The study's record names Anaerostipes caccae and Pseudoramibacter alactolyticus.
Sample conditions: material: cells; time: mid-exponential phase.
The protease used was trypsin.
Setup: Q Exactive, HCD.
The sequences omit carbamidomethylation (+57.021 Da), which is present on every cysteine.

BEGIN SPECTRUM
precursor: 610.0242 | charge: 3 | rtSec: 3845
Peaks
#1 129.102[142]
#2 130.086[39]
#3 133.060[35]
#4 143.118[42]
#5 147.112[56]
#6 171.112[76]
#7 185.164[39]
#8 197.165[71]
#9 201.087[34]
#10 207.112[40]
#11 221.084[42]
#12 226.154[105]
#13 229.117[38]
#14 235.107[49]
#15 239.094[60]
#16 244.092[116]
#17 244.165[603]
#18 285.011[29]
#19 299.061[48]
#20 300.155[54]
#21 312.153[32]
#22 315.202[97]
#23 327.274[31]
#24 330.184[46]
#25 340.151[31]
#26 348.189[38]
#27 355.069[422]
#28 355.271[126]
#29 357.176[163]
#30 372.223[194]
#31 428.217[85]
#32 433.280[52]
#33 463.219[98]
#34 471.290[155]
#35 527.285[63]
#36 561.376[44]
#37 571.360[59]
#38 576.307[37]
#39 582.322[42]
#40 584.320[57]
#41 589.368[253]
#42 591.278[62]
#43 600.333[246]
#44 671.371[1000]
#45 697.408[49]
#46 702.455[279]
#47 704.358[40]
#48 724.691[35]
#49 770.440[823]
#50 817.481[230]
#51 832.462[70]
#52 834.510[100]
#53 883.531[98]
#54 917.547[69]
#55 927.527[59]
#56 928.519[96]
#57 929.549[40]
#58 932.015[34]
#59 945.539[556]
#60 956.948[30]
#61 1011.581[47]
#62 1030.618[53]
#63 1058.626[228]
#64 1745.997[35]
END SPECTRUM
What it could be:
1) KIISFIDQIVAEVGAPK (prob. 0.99)
Monoisotopic mass: 1827.0506 Da
Error: +0.1 ppm
Cleavages seen: 13 of 16
Source protein: Polyribonucleotide nucleotidyltransferase (pnp, E6MFH3)
Position in protein: 211-227
Species: Pseudoramibacter alactolyticus
Stretches of unproven order: K1-I3, S4-F5
Annotation: y_1-H2O = 129.102, y_1-NH3 = 130.086, int(VA-CO) = 143.118, y_1 = 147.112, int(VA) = 171.112, int(AE) = 201.087, int(SF-CO) = 207.112, y_2-H2O = 226.154, int(ID) = 229.117, int(SF) = 235.107, int(DQ) = 244.092, y_2 = 244.165, int(VAE) = 300.155, y_3 = 315.202, a_3 = 327.274, int(ISF) = 348.189, b_3 = 355.271, int(IDQ) = 357.176, y_4 = 372.223, int(SFID) = 463.219, y_5 = 471.290, a_5 = 561.376, b_5-H2O = 571.360, y_6-H2O = 582.322, b_5 = 589.368, y_6 = 600.333, y_7 = 671.371, b_6 = 702.455, y_8 = 770.440, b_7 = 817.481, y_9 = 883.531, a_8 = 917.547, b_8-H2O = 927.527, b_8-NH3 = 928.519, b_8 = 945.539, y_10 = 1011.581, b_9 = 1058.626